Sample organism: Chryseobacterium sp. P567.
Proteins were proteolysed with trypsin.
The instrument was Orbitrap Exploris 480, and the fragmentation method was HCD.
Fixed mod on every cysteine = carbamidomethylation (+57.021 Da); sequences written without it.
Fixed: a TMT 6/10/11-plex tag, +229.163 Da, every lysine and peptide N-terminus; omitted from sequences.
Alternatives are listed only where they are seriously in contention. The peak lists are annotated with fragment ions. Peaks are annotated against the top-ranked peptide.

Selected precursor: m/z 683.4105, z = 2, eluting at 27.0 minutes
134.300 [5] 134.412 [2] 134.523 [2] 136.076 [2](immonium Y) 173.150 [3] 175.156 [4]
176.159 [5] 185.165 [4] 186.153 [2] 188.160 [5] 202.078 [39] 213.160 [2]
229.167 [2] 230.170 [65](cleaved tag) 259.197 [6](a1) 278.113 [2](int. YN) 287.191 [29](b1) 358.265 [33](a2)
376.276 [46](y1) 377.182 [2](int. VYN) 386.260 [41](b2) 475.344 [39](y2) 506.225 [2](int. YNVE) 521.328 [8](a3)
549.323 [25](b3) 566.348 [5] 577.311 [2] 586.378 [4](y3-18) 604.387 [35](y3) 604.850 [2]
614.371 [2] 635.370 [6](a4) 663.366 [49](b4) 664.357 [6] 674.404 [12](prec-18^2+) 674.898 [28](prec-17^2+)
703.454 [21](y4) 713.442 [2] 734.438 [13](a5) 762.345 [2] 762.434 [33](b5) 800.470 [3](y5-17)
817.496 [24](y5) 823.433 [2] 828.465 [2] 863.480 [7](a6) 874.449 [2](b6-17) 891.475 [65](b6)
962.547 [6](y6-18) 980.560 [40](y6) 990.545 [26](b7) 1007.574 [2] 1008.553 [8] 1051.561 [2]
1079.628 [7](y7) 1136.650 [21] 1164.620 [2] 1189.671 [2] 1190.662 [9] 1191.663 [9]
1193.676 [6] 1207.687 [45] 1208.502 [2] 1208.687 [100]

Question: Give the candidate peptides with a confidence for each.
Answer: GVYNVEVK (99%)